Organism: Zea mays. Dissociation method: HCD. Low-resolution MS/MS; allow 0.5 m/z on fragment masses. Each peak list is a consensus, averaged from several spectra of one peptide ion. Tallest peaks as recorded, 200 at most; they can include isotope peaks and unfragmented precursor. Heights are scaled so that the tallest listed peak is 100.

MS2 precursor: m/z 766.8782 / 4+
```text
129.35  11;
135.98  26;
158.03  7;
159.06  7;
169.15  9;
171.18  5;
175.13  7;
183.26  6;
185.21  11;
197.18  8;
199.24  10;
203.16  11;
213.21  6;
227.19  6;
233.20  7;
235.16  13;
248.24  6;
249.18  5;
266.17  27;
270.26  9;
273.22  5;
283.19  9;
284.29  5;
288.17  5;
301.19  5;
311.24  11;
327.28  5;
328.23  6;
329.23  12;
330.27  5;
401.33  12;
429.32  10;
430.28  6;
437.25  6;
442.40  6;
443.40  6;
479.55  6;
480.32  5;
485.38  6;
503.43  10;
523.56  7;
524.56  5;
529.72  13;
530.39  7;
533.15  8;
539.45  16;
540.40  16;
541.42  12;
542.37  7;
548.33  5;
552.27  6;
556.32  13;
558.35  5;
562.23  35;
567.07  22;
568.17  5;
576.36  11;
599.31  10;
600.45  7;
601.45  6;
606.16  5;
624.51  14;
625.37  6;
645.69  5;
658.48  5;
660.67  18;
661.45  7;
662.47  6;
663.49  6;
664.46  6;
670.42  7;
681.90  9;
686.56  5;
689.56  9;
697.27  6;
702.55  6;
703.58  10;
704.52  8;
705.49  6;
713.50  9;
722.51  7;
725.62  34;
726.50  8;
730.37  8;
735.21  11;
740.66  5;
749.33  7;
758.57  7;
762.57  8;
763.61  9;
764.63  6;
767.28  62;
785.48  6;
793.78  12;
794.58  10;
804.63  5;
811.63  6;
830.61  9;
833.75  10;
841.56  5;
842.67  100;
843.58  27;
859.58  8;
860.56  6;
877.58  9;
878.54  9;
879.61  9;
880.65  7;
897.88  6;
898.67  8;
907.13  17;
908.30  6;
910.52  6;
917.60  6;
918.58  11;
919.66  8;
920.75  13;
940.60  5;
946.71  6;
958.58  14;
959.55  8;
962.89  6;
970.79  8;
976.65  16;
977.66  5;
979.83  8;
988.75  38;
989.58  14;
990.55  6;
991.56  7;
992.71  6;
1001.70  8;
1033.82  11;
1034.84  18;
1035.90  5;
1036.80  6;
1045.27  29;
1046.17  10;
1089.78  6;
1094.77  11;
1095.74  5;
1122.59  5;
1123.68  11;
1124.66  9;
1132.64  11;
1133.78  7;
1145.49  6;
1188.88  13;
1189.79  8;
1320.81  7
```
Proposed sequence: AGHYFLSTVIYEPHSDDGVSSVAFRPGR (almost certain, 99%)
Molecular formula: C138H202N38O42
Theoretical neutral mass: 3063.4839 Da
Matched intensity: 34%
Bonds covered: 16 of 27
Ions assigned: y1 at 175.13, y3 at 329.23, y4 at 485.38, y6 at 703.58, y11 at 1132.64, y11^2 at 567.07, y12^2 at 624.51, y13^2 at 681.90, y14^2 at 725.62, y16^2 at 842.67, y16^3 at 562.23, y17^2 at 907.13, y18^2 at 988.75, y20^2 at 1094.77, y22^2 at 1188.88, y23^3 at 830.61, b3 at 266.17, b4 at 429.32, b5 at 576.36, b6 at 689.56, b8 at 877.58, b10 at 1089.78, y3-H2O at 311.24, b3-H2O at 248.24, y9 or b9 at 976.65, y19^2 or b19^2 at 1045.27, precursor-H2O^4 at 762.57, Y immonium at 135.98, y11+i at 1133.78